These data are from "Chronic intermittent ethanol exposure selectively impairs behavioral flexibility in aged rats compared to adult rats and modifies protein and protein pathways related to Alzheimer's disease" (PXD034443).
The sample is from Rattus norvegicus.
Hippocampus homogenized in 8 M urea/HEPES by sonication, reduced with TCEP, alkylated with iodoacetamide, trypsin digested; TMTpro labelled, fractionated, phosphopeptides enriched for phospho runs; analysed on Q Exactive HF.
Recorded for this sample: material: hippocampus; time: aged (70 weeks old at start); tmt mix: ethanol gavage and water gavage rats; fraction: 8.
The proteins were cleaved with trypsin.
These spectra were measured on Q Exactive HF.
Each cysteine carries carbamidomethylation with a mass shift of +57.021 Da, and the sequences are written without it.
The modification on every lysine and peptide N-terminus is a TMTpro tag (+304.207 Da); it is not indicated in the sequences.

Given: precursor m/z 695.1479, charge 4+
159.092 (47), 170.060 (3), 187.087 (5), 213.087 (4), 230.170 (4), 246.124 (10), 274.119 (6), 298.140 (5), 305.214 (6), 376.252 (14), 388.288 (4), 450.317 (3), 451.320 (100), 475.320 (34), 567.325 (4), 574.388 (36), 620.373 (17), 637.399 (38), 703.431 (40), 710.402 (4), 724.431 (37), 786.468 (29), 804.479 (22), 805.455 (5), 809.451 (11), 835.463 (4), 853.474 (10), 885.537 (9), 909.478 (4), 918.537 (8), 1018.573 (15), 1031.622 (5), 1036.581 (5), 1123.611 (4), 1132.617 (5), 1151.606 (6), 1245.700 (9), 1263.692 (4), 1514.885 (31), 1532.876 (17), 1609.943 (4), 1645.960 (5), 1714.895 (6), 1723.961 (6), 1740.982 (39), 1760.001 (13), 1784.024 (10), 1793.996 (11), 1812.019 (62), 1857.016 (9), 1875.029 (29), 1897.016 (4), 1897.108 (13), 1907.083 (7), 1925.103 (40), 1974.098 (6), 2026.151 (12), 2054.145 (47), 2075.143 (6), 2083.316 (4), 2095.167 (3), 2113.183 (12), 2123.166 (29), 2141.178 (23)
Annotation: y1 at 451.32, y2 at 637.40, y3 at 724.43, y4 at 853.47, y8 at 1263.69, y9^2+ at 710.40, y10 at 1532.88, y11 at 1645.96, y12 at 1760.00, y13 at 1875.03, y14 at 1974.10, y15 at 2075.14, b1 at 376.25, b2 at 475.32, b3 at 574.39, b4 at 703.43, b5 at 804.48, b7 at 1018.57, b8 at 1132.62, b9 at 1245.70, b11 at 1514.89, b13 at 1740.98, b14 at 1812.02, b15 at 1925.10, b16 at 2054.15, b17 at 2141.18, y2-17 at 620.37, y4-18 at 835.46, y13-18 at 1857.02, b5-18 at 786.47, b6-18 at 885.54, b13-17 at 1723.96, b14-18 at 1794.00, b15-18 at 1907.08, b17-18 at 2123.17, a14 at 1784.02, a15 at 1897.11, a16 at 2026.15, a17 at 2113.18, internal SW-28 at 246.12, internal SW at 274.12, internal PEA at 298.14, Imm-W at 159.09, whole tag at 305.21
Leading candidate: AVVETVDNLLRPEALESWK
Confidence: 0.99
Theoretical neutral mass: 2776.5620 Da
Mass error: +0.2 ppm
Matched intensity: 91%
Cleavages seen: 17 of 18
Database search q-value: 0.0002
Source protein: Adhesion G protein-coupled receptor L1 (Adgrl1, O88917)
Residues: 619-637
Protein's organism: Rattus norvegicus